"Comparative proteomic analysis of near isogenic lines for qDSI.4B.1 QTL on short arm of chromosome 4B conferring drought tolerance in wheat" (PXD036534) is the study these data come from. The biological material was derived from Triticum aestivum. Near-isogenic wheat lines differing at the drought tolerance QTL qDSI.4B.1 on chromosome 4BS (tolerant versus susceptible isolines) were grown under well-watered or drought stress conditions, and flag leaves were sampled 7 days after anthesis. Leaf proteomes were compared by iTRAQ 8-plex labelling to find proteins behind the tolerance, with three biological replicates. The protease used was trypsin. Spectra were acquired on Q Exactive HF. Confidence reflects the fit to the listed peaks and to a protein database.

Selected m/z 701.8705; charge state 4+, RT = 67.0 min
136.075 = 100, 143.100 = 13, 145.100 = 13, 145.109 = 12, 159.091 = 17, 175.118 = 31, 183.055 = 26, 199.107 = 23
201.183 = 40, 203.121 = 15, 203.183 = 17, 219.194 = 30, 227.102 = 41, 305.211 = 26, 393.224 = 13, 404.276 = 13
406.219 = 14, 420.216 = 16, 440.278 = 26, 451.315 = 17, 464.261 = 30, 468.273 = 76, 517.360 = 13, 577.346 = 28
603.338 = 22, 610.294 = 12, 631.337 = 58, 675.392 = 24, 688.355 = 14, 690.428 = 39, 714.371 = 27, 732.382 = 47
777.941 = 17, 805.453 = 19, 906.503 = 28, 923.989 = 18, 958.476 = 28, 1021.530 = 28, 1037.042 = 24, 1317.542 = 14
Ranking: {"[+304.2054]-YYTPEYETK[+304.2054]DTDILAAFR": "99%"}
Modifications: an iTRAQ 8-plex tag on the N-terminus and an iTRAQ 8-plex tag on K9; Molecular formula: C115[13C]14H194N28[15N]2O39; Calculated mass: 2803.4530 Da; Bond coverage: 13 of 17; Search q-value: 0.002; Precursor neutral mass: 2803.453 Da; Cleavage: one end was not made by the enzyme; Order taken from the database: P4-E5, Y6-E7, T8-K9, A16-F17
Fragment ions: y1 +R (175.118), y3 +AF (393.224), y4 +A (464.261), y5 +L (577.346), y6 +I (690.428), y7 +D (805.453), y8 +T (906.503), y9 +D (1021.530), y11++ +TK[+304.2054] (777.941), y13++ +YE (923.989), y15++ +PE (1037.042), b1 +[+304.2054]-Y (468.273), b2 +Y (631.337), b3 +T (732.382), b5 +PE (958.476), b3-H2O (714.371), a1 (440.278), a2 (603.338), TP internal (199.107), PE internal (227.102), imm. Y (136.075), cleaved tag (305.211)